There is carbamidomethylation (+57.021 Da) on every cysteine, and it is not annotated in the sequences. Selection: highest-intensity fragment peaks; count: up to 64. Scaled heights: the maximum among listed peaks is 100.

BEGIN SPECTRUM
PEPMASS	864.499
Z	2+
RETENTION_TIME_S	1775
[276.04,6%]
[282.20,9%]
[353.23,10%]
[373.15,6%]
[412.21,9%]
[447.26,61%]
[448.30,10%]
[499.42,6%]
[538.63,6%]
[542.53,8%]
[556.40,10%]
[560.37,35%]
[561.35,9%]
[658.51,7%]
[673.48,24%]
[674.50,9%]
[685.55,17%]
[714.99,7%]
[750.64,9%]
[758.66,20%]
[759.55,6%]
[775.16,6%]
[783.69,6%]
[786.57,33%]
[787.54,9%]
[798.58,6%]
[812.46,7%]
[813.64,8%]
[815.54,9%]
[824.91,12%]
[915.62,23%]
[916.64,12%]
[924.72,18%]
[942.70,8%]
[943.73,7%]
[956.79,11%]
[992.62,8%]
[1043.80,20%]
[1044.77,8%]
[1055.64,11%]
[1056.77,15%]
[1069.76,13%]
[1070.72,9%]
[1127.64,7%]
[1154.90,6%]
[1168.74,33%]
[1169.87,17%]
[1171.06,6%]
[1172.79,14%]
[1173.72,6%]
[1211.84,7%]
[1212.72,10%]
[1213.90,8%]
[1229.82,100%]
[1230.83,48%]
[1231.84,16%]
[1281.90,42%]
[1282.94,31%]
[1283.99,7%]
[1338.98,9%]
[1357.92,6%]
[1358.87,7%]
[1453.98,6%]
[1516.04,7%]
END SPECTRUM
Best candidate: LVSAKGEKELLIGNEK
Posterior probability: 0.99
Modified residues: none
Formula: C76H134N20O25
Explained intensity: 75%
Order taken from the database: L1-V2, N14-K16
Peaks accounted for:
447.26  y4
560.37  y5
673.48  y6
786.57  y7
915.62  y8
1043.80  y9
1172.79  y10
1229.82  y11
1357.92  y12
714.99  y13^2
1516.04  y14
758.66  y14^2
499.42  b5
556.40  b6
685.55  b7
813.64  b8
942.70  b9
1055.64  b10
1168.74  b11
1281.90  b12
1338.98  b13
1211.84  y11-H2O
1212.72  y11-NH3
282.20  b3-H2O
353.23  b4-H2O
448.30  y4 isotope
561.35  y5 isotope
674.50  y6 isotope
787.54  y7 isotope
916.64  y8 isotope
1044.77  y9 isotope
1169.87  b11 isotope
1173.72  y10 isotope
1213.90  y11-NH3 isotope
1230.83  y11 isotope
1282.94  b12 isotope

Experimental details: Origin (species): Ovis aries. Proteins were proteolysed with trypsin. Instrument used: LTQ Orbitrap Velos. MS2 resolution: low (0.5 m/z tolerance).